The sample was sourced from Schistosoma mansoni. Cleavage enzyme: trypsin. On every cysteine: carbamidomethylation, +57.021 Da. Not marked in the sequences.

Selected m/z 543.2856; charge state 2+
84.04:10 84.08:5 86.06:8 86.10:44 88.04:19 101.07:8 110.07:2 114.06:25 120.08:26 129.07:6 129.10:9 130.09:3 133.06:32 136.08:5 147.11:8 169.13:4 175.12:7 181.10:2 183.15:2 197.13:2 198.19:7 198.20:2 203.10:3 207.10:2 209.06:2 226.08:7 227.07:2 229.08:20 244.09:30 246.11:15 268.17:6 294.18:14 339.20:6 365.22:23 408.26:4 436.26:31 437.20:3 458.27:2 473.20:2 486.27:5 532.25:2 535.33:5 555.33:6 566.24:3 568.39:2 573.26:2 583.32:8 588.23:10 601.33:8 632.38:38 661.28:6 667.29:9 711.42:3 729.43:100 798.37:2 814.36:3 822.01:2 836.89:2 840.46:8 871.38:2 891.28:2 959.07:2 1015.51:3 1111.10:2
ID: (+42.01)-ADQPPVAAFK (high, 99%)
Chemical formula: C50H76N12O15
Theoretical neutral mass: 1084.5553 Da
Precursor error: +1.2 ppm
Bonds covered: 9 of 9
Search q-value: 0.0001
Source protein: GTP-binding nuclear protein (G4V793)
Protein's organism: Schistosoma mansoni
Precursor neutral mass: 1084.557 Da
Order not fixed by the main ion series: none
Ion assignments: y(7) = 729.43; y(6) = 632.38; y(4) = 436.26; internal DQ = 244.09; immonium F = 120.08; b(1) = 114.06; y(3) = 365.22; b(2) = 229.08; immonium D = 88.04; y(2) = 294.18; immonium Q-NH3 = 84.04; y(1)-H2O = 129.10; y(8)-NH3 = 840.46; y(1) = 147.11; immonium Q = 101.07; internal PPVAAF = 583.32; a(1) = 86.06; internal PVAA = 339.20; y(5)++ = 268.17; y(5) = 535.33; immonium K-NH3 = 84.08; internal PVAAF = 486.27; internal PV-CO = 169.13; y(1)-NH3 = 130.09; internal PV = 197.13